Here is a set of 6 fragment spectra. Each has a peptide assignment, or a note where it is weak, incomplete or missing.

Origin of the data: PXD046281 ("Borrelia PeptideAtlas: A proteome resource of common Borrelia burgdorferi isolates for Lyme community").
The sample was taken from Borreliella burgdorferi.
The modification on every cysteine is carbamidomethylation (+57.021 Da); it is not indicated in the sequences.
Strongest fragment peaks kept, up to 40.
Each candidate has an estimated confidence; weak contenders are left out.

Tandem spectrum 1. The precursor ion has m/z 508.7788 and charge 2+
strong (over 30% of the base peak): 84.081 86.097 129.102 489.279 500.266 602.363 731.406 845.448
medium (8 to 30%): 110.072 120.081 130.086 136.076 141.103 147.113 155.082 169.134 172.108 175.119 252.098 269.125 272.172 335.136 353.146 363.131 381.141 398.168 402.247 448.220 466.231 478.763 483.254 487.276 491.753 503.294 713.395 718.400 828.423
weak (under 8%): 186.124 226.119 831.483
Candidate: unassigned
Precursor neutral mass: 1015.543 Da

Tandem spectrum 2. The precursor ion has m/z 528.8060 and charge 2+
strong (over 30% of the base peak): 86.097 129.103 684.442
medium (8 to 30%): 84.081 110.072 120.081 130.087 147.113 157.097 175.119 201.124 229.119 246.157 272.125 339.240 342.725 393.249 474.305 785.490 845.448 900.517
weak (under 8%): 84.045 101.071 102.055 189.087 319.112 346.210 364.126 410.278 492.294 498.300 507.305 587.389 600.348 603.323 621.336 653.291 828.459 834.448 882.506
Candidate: (ac)-IDTPLKAQK isolated at M+1 (confidence 0.90)
Matched intensity: 64%; Bonds covered: 7 of 8; Precursor neutral mass: 1055.597 Da (M+1 peak)
Identified fragments:
147.113,y1
346.210,y3
474.305,y4
587.389,y5
684.442,y6
342.725,y6^2
785.490,y7
393.249,y7^2
900.517,y8
129.103,y1-H2O
130.087,y1-NH3
882.506,y8-H2O
339.240,internal PLK
410.278,internal PLKA
84.045,immonium Q-NH3
84.081,immonium K-NH3
86.097,immonium L/I
101.071,immonium Q

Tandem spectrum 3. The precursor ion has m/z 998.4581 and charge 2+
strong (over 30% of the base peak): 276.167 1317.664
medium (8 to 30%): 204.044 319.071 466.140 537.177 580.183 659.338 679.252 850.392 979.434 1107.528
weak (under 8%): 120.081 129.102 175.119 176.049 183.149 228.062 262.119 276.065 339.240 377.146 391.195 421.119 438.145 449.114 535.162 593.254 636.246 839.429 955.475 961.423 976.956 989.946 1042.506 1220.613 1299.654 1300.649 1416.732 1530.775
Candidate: (ac)-CDFNVPLKEGSISDDTR isolated at M+1 (confidence 0.70); or (ac)-CDFN(deam)VPLKEGSISDDTR (confidence 0.25)
The 1 Da shift has two readings: isotope or deamidation.
Precursor neutral mass: 1994.902 Da (M+1 peak)
Identified fragments, taking the likeliest candidate:
175.119,y1
276.167,y2
391.195,y3
593.254,y5
850.392,y8
979.434,y9
1107.528,y10
1220.613,y11
1317.664,y12
659.338,y12^2
1416.732,y13
1530.775,y14
839.429,y15^2
961.423,y9-H2O
1299.654,y12-H2O
1300.649,y12-NH3
262.119,internal FN
339.240,internal PLK
377.146,internal DFN
120.081,immonium F

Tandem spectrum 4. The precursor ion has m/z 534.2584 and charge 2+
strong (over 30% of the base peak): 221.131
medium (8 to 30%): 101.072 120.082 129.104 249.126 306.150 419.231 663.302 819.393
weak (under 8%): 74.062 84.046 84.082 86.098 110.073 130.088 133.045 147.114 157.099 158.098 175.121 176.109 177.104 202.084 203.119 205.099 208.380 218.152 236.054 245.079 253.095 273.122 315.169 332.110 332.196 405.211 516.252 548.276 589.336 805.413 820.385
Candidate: unassigned
Precursor neutral mass: 1066.502 Da

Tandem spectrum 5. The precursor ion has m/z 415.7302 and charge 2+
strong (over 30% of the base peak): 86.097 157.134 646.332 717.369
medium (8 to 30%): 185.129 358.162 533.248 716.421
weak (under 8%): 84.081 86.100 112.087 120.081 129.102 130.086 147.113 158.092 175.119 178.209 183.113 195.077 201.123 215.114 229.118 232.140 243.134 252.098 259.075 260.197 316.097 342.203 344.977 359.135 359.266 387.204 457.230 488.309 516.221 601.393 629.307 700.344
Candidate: LN(deam)IN(deam)NIK (confidence 0.70); or LN(deam)INN(deam)IK (confidence 0.20)
These differ only in where the modification sits.
Precursor neutral mass: 829.446 Da
Identified fragments, taking the likeliest candidate:
147.113,y1
260.197,y2
229.118,b2
342.203,b3
457.230,b4
129.102,y1-H2O
130.086,y1-NH3
201.123,a2
84.081,immonium K-NH3
86.097,immonium L/I

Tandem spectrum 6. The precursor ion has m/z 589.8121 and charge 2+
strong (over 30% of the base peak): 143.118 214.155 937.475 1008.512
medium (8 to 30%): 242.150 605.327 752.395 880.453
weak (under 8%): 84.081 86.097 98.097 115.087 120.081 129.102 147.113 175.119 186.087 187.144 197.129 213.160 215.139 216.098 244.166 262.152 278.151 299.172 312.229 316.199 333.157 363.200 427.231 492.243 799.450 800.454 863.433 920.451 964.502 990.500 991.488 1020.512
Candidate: none found
Precursor neutral mass: 1177.610 Da